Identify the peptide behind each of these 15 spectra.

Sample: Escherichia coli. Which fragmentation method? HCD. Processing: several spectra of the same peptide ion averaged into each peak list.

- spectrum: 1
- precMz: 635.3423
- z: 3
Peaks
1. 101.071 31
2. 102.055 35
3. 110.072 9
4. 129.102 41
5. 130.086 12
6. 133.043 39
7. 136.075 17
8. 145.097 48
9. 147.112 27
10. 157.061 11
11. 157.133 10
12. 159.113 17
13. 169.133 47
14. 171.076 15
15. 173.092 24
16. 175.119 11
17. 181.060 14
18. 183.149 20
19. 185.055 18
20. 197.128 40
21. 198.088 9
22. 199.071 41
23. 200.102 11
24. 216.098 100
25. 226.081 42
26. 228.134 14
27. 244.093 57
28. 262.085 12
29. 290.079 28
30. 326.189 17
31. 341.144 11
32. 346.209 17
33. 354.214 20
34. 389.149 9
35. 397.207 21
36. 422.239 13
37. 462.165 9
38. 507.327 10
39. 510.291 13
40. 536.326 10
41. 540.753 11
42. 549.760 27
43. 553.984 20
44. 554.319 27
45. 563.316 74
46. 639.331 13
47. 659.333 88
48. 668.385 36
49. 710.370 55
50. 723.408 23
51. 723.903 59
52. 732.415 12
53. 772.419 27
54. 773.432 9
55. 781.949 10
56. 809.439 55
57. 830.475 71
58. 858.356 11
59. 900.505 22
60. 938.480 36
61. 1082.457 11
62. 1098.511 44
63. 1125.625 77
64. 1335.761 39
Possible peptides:
1) N[+0.9840]EPVQPIPQKLPTDAQK, 99%
Cleavages seen: 9 of 16
Peaks accounted for:
101.071: imm. Q
102.055: imm. E
129.102: y1-H2O
130.086: y1-NH3
147.112: y1
346.209: y3
354.214: PQK internal
422.239: PVQP internal
553.984: y15^3+
554.319: y15^3+ isotope
563.316: y10^2+
659.333: y6
668.385: y12^2+
723.408: y13-H2O^2+
723.903: y13-NH3^2+
732.415: y13^2+
772.419: y7
773.432: y14-NH3^2+
781.949: y14^2+
830.475: y15^2+
1125.625: y10
1335.761: y12

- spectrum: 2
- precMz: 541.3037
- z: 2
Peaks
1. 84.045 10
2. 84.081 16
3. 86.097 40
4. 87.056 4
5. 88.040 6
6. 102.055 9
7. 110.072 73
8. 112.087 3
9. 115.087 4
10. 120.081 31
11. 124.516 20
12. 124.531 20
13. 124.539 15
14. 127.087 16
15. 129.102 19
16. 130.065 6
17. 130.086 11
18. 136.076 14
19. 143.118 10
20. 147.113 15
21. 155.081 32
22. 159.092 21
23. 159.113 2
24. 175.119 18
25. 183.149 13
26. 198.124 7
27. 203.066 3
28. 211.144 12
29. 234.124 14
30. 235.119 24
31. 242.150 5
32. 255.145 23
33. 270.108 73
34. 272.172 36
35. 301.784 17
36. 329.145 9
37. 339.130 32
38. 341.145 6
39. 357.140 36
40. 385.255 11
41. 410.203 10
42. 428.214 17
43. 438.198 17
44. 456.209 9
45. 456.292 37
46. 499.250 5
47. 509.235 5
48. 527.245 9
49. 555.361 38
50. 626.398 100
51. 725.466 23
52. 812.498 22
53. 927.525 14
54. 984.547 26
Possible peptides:
1) PGDSVAVALPR, 99%
Cleavages seen: 10 of 10
Peaks accounted for:
86.097: imm. L/I
88.040: imm. D
112.087: imm. R-NH3
127.087: a2
155.081: b2
175.119: y1
183.149: LP-CO internal
203.066: DS internal
211.144: LP internal
242.150: AVA internal
255.145: y2-NH3
270.108: b3
272.172: y2
329.145: a4
339.130: b4-H2O
357.140: b4
385.255: y3
428.214: a5
438.198: b5-H2O
456.209: b5
456.292: y4
499.250: a6
509.235: b6-H2O
527.245: b6
555.361: y5
626.398: y6
725.466: y7
812.498: y8
927.525: y9
984.547: y10

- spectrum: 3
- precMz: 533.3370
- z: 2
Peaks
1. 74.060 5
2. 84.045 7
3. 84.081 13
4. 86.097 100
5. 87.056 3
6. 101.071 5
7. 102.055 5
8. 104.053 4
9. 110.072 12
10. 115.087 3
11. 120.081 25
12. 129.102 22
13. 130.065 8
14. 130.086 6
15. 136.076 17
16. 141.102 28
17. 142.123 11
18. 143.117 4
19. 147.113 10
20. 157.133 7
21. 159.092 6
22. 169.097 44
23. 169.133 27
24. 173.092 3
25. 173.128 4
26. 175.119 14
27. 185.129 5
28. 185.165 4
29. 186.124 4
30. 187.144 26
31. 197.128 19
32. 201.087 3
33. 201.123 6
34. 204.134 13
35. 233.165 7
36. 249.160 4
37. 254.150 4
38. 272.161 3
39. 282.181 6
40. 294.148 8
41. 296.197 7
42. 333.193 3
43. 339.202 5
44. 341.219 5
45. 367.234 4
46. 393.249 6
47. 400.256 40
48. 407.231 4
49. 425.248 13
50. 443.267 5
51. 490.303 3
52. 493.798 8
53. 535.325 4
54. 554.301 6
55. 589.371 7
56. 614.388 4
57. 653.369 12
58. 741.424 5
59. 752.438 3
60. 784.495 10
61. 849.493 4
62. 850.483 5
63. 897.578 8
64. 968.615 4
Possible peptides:
1) PALGLTIPVGK, 99%
Cleavages seen: 8 of 10
Peaks accounted for:
74.060: imm. T
84.081: imm. K-NH3
86.097: imm. L/I
129.102: y1-H2O
130.086: y1-NH3
141.102: a2
147.113: y1
157.133: AL-CO internal
169.097: b2
169.133: PV-CO internal
185.129: AL internal
186.124: y2-H2O
197.128: PV internal
204.134: y2
254.150: PVG internal
272.161: GLT internal
282.181: b3
339.202: b4
367.234: IPVG internal
400.256: y4
535.325: b6-H2O
614.388: y6
784.495: y8
897.578: y9
968.615: y10

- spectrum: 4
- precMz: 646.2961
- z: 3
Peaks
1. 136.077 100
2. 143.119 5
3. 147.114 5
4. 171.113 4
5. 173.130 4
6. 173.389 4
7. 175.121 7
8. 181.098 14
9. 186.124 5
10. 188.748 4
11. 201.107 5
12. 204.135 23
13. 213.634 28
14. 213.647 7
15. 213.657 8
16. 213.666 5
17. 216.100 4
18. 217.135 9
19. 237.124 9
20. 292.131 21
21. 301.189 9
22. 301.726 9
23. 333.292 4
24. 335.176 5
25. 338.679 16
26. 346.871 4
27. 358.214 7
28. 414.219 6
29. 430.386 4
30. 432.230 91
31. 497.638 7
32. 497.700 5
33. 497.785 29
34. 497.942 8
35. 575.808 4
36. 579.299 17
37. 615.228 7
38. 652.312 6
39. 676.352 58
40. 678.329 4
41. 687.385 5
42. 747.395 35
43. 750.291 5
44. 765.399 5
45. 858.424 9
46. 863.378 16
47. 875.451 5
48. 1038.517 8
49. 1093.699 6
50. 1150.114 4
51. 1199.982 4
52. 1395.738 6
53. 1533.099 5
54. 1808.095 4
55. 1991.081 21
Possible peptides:
1) MS[+79.9663]N[+0.9840]KPFIYQAPFPMGK, 98%
Cleavages seen: 10 of 15
Peaks accounted for:
136.077: imm. Y
147.114: y1
186.124: y2-H2O
204.135: y2
292.131: YQ internal
335.176: y3
338.679: y6^2+
358.214: PFI internal
414.219: y4-H2O
432.230: y4
579.299: y5
676.352: y6
747.395: y7
858.424: y8-NH3
875.451: y8
1038.517: y9
1395.738: y12

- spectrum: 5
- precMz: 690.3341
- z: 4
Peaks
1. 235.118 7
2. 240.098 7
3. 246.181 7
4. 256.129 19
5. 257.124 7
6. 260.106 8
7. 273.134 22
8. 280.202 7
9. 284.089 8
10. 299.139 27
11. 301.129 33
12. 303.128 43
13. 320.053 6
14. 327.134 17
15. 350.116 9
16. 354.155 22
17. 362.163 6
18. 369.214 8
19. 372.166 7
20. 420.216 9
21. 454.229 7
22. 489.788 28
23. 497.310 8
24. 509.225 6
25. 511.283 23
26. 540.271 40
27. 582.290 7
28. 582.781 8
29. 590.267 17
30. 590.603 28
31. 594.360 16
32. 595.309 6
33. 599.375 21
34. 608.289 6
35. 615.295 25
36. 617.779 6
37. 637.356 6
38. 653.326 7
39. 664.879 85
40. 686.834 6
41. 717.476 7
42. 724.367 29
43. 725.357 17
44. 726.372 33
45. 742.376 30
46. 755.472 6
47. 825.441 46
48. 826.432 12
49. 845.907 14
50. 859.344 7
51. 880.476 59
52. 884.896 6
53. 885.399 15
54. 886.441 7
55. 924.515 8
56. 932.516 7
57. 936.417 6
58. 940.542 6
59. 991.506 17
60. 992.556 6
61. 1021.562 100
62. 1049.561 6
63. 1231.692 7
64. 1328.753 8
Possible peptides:
1) NDLRQQLT[+79.9663]ET[+79.9663]APPLPVVSVPHMR, 90%
Cleavages seen: 7 of 22
Peaks accounted for:
350.116: T[+79.9663]AP internal
511.283: y9^2+
540.271: y4
664.879: y12^2+
726.372: y6
825.441: y7
826.432: y7 isotope
924.515: y8
1021.562: y9
1231.692: y11
1328.753: y12

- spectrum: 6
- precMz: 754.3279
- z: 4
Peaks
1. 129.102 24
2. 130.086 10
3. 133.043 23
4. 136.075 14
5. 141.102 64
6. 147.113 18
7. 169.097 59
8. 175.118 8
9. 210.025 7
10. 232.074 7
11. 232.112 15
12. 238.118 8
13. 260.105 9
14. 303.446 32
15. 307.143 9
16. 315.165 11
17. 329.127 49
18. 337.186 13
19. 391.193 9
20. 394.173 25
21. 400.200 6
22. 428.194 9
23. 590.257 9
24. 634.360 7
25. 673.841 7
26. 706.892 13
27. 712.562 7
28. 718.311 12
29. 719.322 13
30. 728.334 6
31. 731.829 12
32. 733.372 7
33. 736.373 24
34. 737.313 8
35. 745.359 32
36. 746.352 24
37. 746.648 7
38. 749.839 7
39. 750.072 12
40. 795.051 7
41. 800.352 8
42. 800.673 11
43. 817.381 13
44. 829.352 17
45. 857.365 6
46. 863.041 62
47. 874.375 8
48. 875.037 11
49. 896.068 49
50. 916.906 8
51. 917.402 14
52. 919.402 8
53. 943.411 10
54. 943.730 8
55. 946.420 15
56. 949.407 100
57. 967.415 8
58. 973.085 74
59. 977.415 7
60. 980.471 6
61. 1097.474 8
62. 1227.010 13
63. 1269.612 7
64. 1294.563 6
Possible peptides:
1) PAC[+57.0215]VTSYSC[+57.0215]RPVYFRPSC[+57.0215]TESDSC[+57.0215]K, 90%
Cleavages seen: 11 of 24
Peaks accounted for:
129.102: y1-H2O
130.086: y1-NH3
133.043: imm. C(cam)
136.075: imm. Y
141.102: a2
147.113: y1
169.097: b2
232.074: AC[+57.0215] internal
232.112: C[+57.0215]V-CO internal
260.105: C[+57.0215]V internal
307.143: y2
329.127: b3
394.173: y3
400.200: a4
428.194: b4
737.313: y12^2+
749.839: parent-H2O^4+
750.072: parent-NH3^4+
800.352: y19^3+
800.673: y19^3+ isotope
829.352: y20^3+
863.041: y21^3+
874.375: b22^3+
896.068: y22^3+
916.906: y15^2+
917.402: y15^2+ isotope
949.407: y23^3+
973.085: y24^3+

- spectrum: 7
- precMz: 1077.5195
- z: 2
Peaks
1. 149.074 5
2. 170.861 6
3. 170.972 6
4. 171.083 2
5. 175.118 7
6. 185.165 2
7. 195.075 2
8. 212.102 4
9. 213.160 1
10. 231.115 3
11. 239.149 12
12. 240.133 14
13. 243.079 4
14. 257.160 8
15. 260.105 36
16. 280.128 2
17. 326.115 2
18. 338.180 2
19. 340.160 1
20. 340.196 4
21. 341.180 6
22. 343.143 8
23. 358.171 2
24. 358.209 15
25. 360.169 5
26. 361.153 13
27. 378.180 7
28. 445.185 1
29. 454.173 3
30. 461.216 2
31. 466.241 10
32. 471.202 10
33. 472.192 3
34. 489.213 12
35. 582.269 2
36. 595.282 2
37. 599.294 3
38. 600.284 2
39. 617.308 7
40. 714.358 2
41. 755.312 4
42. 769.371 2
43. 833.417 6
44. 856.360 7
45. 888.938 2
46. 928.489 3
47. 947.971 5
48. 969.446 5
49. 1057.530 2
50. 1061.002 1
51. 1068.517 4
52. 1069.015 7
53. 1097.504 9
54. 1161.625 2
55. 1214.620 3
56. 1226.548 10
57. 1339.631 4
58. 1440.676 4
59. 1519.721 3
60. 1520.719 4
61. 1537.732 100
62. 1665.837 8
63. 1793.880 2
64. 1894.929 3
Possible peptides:
1) MQTQKPTLEQLTC[+57.0215]EGAYR, 99%
Cleavages seen: 15 of 17
Peaks accounted for:
175.118: y1
243.079: b2-NH3
257.160: QK internal
260.105: b2
338.180: y2
340.160: QTQ-H2O internal
340.196: TQK-H2O internal
343.143: b3-H2O
358.171: QTQ internal
358.209: TQK internal
361.153: b3
461.216: a4
466.241: y4
471.202: b4-H2O
472.192: b4-NH3
489.213: b4
595.282: y5
599.294: b5-H2O
600.284: b5-NH3
617.308: b5
714.358: b6
755.312: y6
769.371: y13^2+
833.417: y14^2+
856.360: y7
888.938: y15-NH3^2+
928.489: b8
947.971: y16^2+
969.446: y8
1057.530: b9
1068.517: parent-H2O^2+
1069.015: parent-NH3^2+
1097.504: y9
1226.548: y10
1339.631: y11
1440.676: y12
1519.721: y13-H2O
1520.719: y13-NH3
1537.732: y13
1665.837: y14
1793.880: y15
1894.929: y16

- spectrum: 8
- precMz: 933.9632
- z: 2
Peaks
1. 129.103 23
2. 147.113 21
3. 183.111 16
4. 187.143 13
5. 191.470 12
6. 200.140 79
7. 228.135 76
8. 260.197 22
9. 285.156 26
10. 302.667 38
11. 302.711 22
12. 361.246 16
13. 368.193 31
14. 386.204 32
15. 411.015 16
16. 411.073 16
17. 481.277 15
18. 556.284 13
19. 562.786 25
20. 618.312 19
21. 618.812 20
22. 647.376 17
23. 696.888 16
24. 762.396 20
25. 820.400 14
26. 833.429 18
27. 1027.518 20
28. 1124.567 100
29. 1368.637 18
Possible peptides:
1) NLGTIDEPGHADNTATLK, 99%
Cleavages seen: 12 of 17
Peaks accounted for:
129.103: y1-H2O
147.113: y1
200.140: a2
228.135: b2
260.197: y2
285.156: b3
361.246: y3
368.193: b4-H2O
386.204: b4
481.277: b5-H2O
562.786: y11^2+
618.312: y12-H2O^2+
618.812: y12-H2O^2+ isotope
647.376: y6
762.396: y7
820.400: y16^2+
833.429: y8
1027.518: y10
1124.567: y11
1368.637: y13

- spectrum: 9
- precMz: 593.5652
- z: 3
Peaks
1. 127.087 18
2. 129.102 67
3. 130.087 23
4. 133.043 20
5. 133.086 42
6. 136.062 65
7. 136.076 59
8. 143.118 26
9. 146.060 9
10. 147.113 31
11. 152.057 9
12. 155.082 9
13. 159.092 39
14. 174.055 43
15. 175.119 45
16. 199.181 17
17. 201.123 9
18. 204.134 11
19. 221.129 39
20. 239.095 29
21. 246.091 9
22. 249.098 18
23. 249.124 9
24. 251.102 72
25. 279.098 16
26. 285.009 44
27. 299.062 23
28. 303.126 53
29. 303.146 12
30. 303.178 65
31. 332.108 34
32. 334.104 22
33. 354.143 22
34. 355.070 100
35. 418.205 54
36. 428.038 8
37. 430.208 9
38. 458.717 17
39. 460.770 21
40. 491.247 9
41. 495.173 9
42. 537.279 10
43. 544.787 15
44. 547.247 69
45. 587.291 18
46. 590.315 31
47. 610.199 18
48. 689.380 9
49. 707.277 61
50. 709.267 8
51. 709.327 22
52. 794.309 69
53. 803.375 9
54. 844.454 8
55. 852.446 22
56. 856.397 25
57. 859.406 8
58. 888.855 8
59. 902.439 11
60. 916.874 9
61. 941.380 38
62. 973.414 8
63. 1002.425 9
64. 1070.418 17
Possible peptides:
1) N[+0.9840]YTDDVEFSC[+57.0215]EDAGR, 99%
Cleavages seen: 11 of 14
Peaks accounted for:
133.043: imm. C(cam)
136.076: imm. Y
175.119: y1
251.102: a2
279.098: b2
303.178: y3
332.108: TDD internal
354.143: y6^2+
418.205: y4
495.173: b4
547.247: y5
610.199: b5
707.277: y6
709.267: b6
794.309: y7
941.380: y8
1070.418: y9

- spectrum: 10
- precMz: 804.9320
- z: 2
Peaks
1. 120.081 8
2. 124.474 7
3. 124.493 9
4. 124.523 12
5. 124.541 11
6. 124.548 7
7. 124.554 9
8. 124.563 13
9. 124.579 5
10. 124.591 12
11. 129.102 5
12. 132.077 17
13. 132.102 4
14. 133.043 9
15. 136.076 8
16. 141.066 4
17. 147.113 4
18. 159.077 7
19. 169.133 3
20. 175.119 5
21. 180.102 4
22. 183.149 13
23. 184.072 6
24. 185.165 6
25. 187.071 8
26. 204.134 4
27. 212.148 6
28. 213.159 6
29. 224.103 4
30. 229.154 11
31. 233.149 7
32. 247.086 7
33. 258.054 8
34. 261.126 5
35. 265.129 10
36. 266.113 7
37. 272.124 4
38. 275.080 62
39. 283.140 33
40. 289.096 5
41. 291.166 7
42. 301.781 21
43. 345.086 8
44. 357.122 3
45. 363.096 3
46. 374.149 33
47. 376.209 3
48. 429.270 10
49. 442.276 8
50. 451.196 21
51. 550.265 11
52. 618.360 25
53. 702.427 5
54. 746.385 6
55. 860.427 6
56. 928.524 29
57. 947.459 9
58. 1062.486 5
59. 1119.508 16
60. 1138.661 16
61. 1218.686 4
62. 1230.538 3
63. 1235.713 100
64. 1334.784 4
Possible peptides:
1) NC[+57.0215]VPPLPEFLPGLR, 99%
Cleavages seen: 7 of 13
Peaks accounted for:
120.081: imm. F
133.043: imm. C(cam)
175.119: y1
247.086: a2
258.054: b2-NH3
275.080: b2
357.122: b3-NH3
374.149: b3
442.276: y4
618.360: y11^2+
702.427: y6
928.524: y8
1138.661: y10
1218.686: y11-NH3
1235.713: y11
1334.784: y12

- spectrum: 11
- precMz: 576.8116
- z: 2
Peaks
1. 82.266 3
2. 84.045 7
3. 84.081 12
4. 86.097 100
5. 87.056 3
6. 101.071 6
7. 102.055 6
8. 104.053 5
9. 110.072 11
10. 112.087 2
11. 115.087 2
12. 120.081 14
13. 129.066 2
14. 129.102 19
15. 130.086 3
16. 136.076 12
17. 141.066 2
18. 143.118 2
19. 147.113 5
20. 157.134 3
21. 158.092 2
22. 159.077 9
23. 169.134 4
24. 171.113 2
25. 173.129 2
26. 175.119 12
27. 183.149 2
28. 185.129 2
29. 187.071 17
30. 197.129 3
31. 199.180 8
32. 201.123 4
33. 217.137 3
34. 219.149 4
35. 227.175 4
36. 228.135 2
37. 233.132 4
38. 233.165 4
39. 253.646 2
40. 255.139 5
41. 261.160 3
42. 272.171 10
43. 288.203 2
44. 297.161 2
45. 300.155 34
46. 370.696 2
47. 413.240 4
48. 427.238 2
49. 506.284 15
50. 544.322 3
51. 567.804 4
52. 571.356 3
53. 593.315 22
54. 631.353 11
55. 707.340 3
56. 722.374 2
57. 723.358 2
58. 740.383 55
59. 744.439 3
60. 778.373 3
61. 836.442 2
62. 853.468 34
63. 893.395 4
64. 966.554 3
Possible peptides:
1) N[+0.9840]AIIFSPHPR, 99%
Cleavages seen: 7 of 9
Peaks accounted for:
86.097: imm. L/I
110.072: imm. H
112.087: imm. R-NH3
120.081: imm. F
157.134: AI-CO internal
158.092: y1-NH3
159.077: a2
175.119: y1
185.129: AI internal
187.071: b2
199.180: II-CO internal
227.175: II internal
233.165: IF-CO internal
261.160: IF internal
272.171: y2
297.161: y5^2+
300.155: b3
370.696: y6^2+
413.240: b4
427.238: y7^2+
506.284: y4
567.804: parent-H2O^2+
593.315: y5
722.374: y6-H2O
723.358: y6-NH3
740.383: y6
836.442: y7-NH3
853.468: y7
966.554: y8

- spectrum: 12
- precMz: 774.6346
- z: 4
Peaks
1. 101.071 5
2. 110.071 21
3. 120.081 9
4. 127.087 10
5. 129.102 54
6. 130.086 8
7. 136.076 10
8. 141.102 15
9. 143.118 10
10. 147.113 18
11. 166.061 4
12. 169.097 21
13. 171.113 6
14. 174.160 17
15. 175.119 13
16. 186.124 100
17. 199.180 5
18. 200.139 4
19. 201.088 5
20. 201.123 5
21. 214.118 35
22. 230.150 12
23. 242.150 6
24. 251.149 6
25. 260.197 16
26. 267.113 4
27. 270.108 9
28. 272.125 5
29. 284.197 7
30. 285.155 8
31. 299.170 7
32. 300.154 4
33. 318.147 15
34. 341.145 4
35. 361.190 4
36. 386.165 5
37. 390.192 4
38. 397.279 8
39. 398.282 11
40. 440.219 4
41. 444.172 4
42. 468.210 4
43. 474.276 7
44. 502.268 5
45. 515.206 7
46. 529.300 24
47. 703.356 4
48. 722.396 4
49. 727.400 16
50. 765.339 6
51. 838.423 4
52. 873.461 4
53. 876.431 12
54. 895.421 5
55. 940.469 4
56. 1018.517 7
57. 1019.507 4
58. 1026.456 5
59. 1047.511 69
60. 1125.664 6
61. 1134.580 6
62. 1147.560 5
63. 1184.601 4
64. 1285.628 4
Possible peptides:
1) N[+0.9840]VAGDAAEVSSITKPGAEIHEYQPTPGDIK, 90%
Cleavages seen: 10 of 29
Peaks accounted for:
101.071: imm. Q
110.071: imm. H
129.102: y1-H2O
130.086: y1-NH3
136.076: imm. Y
147.113: y1
260.197: y2
270.108: PGD internal
272.125: AAE internal
300.154: AEV internal
468.210: PTPGD internal
529.300: y5
703.356: y27^4+
727.400: y7
838.423: y8-NH3
876.431: y16^2+
940.469: y17^2+
1018.517: y9
1019.507: y9 isotope
1134.580: y21^2+
1147.560: y10

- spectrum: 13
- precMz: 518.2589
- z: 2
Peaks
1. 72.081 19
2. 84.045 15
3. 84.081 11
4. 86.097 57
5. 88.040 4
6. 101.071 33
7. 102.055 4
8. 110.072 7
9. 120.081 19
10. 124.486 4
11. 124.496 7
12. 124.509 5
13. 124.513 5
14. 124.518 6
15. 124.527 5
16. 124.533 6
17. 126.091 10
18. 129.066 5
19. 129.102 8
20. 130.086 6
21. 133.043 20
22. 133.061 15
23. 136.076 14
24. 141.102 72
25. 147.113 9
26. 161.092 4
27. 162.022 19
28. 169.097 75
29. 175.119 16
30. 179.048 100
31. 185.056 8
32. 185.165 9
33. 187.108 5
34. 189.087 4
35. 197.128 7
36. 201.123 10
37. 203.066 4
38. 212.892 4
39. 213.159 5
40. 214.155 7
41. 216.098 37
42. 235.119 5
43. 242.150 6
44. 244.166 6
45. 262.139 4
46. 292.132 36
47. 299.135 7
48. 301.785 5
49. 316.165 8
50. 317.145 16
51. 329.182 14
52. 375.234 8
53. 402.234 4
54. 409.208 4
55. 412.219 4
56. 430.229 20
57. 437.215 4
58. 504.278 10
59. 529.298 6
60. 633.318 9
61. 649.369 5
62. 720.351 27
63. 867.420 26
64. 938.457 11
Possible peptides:
1) PAFSEESIR, 99%
Cleavages seen: 7 of 8
Peaks accounted for:
84.045: imm. E-H2O
86.097: imm. L/I
102.055: imm. E
120.081: imm. F
141.102: a2
169.097: b2
175.119: y1
316.165: b3
375.234: y3
504.278: y4
633.318: y5
720.351: y6
867.420: y7
938.457: y8

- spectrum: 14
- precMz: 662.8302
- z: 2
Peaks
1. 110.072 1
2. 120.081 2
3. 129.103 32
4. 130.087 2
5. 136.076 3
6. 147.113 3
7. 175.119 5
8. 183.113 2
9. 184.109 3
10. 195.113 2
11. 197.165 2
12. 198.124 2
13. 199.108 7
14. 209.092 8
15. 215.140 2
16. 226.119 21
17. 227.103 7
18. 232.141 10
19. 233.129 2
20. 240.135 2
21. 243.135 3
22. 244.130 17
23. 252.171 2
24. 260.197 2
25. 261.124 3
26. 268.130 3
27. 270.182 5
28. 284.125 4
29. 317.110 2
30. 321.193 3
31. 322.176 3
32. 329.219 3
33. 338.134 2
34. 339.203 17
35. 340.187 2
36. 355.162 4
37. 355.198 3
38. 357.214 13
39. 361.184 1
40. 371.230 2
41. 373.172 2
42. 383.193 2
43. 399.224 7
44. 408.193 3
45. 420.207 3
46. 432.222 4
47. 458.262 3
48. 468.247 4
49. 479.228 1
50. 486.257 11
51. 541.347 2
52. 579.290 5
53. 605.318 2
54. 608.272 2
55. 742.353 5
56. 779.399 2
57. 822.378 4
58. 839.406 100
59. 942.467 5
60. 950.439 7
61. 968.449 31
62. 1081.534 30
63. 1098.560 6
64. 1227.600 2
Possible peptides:
1) PEGVYNDQFKK, 99%
Cleavages seen: 6 of 10
Peaks accounted for:
120.081: imm. F
129.103: y1-H2O
130.087: y1-NH3
136.076: imm. Y
147.113: y1
199.108: a2
209.092: b2-H2O
227.103: b2
284.125: b3
355.198: a4
383.193: b4
779.399: y6
942.467: y7
1081.534: y9-NH3
1098.560: y9
1227.600: y10

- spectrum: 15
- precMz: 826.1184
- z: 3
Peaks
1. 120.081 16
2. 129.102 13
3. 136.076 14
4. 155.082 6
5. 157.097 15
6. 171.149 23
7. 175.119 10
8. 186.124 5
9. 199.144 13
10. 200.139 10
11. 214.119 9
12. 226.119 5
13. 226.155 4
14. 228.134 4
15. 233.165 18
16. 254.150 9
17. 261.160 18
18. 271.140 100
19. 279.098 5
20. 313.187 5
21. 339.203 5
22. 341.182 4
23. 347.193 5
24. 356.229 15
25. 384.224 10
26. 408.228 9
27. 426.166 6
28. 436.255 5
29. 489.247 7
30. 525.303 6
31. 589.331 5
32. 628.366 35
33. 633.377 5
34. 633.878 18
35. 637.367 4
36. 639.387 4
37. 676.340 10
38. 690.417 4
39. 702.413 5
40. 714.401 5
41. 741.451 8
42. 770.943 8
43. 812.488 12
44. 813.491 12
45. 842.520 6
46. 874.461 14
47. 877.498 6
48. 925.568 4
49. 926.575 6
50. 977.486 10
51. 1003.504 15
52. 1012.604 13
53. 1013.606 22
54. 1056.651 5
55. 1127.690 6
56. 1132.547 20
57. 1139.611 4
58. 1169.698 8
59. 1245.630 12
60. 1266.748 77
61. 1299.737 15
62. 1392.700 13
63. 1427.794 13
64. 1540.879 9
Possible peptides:
1) NGDLGENKGVNLPGVSIALPALAEK, 90%
Cleavages seen: 7 of 24
Peaks accounted for:
129.102: y1-H2O
347.193: y3
628.366: y6
633.377: y13^2+
741.451: y7
812.488: y8
813.491: y8 isotope
925.568: y9
1012.604: y10